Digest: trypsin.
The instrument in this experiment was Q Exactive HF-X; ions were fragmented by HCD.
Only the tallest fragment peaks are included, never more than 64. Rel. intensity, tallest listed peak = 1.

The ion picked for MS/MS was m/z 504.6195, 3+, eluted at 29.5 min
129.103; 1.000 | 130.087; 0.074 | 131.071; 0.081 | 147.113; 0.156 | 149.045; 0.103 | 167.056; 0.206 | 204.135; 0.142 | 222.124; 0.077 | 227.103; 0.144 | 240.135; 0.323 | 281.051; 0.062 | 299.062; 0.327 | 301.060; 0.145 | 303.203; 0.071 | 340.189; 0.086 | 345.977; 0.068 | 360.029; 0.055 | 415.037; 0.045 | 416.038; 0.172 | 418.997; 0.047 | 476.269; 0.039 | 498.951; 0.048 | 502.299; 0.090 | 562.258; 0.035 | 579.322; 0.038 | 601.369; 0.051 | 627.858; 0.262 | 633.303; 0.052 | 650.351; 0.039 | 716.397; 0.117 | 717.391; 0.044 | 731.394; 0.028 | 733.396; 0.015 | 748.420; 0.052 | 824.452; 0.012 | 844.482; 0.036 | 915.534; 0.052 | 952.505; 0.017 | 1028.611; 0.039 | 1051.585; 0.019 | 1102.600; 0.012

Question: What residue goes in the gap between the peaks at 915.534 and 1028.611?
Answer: Gap of 113.077 observed, consistent with residue mass 113.084 for leucine or isoleucine (L/I).

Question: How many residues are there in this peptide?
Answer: Its length is 14 residues.

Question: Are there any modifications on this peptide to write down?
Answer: No, nothing to report.

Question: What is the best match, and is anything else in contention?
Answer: EKPELAKDVAQVGK (confidence 0.99)

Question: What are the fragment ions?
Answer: y_1 at 147.11, y_2 at 204.14, y_3 at 303.20, y_5 at 502.30, y_6 at 601.37, y_7 at 716.40, y_9 at 915.53, y_10 at 1028.61, y_12^2 at 627.86, y_1-H2O at 129.10, y_1-NH3 at 130.09, b_2-H2O at 240.14, b_6-H2O at 650.35, internal PEL at 340.19

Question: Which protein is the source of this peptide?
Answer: High mobility group protein B2 (PF3D7_0817900, Q8IB14), residues 45 to 58.

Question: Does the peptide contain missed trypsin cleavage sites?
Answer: The enzyme failed to cut after K7, giving a count of 1.

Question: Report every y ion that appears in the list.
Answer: y1, y2, y3, y5, y6, y7, y9, y10 and y12.

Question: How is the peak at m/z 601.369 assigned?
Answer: Identity of m/z 601.369: y_6 - the last 6 residues (VAQVGK), charge 1+.